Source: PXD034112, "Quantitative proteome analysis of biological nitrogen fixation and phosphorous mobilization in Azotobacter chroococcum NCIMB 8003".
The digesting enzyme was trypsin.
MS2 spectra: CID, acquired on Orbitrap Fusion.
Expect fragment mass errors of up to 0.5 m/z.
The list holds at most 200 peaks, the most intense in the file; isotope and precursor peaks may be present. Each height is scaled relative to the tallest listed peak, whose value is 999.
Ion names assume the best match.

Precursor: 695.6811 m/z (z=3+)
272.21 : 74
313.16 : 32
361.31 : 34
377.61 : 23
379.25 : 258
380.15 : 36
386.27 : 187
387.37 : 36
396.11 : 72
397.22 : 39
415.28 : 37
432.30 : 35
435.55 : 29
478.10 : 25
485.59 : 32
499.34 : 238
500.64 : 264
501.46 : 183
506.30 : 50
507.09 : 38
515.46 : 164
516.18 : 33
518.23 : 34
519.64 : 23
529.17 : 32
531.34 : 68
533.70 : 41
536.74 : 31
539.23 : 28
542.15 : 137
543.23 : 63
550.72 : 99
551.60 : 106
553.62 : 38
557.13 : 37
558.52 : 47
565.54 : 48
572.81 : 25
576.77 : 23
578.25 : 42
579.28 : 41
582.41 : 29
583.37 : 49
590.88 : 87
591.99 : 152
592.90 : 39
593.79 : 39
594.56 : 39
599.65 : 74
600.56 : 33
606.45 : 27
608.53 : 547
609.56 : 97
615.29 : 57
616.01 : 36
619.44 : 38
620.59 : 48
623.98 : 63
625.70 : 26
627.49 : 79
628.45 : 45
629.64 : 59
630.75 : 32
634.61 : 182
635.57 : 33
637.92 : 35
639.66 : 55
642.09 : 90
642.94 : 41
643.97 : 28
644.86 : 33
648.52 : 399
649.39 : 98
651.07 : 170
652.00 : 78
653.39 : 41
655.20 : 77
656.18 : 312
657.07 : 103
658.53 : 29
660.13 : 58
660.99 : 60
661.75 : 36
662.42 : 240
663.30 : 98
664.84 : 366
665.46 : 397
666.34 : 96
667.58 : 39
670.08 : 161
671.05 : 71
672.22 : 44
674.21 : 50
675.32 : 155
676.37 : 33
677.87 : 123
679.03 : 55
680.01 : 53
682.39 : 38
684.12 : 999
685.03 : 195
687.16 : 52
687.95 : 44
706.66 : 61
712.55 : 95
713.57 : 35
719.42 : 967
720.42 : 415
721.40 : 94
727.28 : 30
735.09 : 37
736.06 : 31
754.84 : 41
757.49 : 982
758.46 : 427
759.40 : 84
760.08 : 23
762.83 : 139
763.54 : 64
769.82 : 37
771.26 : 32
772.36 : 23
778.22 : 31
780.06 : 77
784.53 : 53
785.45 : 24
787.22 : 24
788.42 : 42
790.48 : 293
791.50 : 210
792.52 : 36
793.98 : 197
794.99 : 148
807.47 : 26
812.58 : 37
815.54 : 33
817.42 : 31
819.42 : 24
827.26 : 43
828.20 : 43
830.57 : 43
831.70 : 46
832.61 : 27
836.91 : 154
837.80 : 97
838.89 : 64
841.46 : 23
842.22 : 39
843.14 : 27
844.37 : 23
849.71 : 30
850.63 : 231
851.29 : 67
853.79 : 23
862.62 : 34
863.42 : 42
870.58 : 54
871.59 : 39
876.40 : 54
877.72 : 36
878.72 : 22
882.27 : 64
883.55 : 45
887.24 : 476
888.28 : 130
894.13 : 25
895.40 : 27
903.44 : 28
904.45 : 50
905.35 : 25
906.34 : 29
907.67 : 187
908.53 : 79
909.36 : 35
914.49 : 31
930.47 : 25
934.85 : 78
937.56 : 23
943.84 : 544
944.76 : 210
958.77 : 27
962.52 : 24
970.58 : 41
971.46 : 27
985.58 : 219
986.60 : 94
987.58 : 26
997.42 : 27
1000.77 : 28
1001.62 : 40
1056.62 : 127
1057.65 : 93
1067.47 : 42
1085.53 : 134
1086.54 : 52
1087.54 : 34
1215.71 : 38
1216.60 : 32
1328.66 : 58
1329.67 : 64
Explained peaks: 272.21 -> y2 +PR; 386.27 -> y3 +N; 499.34 -> y4 +L; 662.42 -> y5 +Y; 719.42 -> y6 +G; 790.48 -> y7 +A; 590.88 -> y16(3+); 1085.53 -> b10; 591.99 -> b11(2+) +P; 648.52 -> b12(2+) +L; 684.12 -> b13(2+) +A; 712.55 -> b14(2+) +G; 793.98 -> b15(2+) +Y; 850.63 -> b16(2+) +L; 907.67 -> b17(2+) +N; 387.37 -> y3 13C; 663.30 -> y5 13C; 720.42 -> y6 13C; 1086.54 -> b10 13C
Rank 1: ADEAHFIGEDPLAGYLNPR
P(correct): 99%
Alternatives: none in contention
PTMs: none; Precursor mass error: +12.1 ppm; Bonds covered: 9 of 18; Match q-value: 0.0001; Observed mass: 2084.021 Da; Residues the ladder does not order: A1-E3, A4-D10, P18-R19